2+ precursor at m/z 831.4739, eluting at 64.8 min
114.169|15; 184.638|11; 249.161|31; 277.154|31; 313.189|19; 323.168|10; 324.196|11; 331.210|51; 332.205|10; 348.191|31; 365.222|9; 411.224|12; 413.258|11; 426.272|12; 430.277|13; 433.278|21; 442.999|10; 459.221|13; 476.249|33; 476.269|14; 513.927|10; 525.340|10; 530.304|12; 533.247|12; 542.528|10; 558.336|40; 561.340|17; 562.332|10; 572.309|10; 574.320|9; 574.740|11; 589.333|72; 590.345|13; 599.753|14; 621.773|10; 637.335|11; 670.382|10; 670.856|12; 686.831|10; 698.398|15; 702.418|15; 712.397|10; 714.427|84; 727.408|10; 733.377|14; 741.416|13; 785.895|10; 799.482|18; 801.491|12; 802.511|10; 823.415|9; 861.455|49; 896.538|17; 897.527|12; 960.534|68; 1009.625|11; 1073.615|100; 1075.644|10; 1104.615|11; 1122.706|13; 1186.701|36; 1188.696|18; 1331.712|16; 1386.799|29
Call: YLAQIIVM[+15.9949]GVQVVGR, 0.99
Molecular formula: C75H128N20O20S
Calculated monoisotopic mass: 1660.9334 Da
Error: -0.1 ppm
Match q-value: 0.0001
Precursor neutral mass: 1660.933 Da
Identified fragments: y_3 +VGR (331.210) | y_4 +V (430.277) | y_5 +Q (558.336) | y_7 +GV (714.427) | y_8 +M[+15.9949] (861.455) | y_9 +V (960.534) | y_10 +I (1073.615) | y_11 +I (1186.701) | b_2 +YL (277.154) | b_3 +A (348.191) | b_4 +Q (476.249) | b_5 +I (589.333) | b_6 +I (702.418) | b_7 +V (801.491) | b_10 +M[+15.9949]GV (1104.615) | y_9-CH4SO (896.538) | y_11-CH4SO (1122.706) | b_4-NH3 (459.221) | b_5-NH3 (572.309) | a_2 (249.161) | a_5 (561.340) | LAQ internal (313.189) | LAQI internal (426.272)

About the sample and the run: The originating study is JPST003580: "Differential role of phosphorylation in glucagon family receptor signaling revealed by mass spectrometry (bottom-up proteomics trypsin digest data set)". The sample comes from Homo sapiens. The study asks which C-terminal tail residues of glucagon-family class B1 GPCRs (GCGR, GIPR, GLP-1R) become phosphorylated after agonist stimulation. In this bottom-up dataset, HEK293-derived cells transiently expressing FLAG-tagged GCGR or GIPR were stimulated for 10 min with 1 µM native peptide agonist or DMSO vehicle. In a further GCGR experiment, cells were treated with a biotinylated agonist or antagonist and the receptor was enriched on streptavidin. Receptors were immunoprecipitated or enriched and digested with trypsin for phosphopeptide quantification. The sample: strain: FreeStyle 293-F; material: cells; treatment: glucagon (1-29); dose: 1 µM; time: 10 min. The sample was digested using trypsin.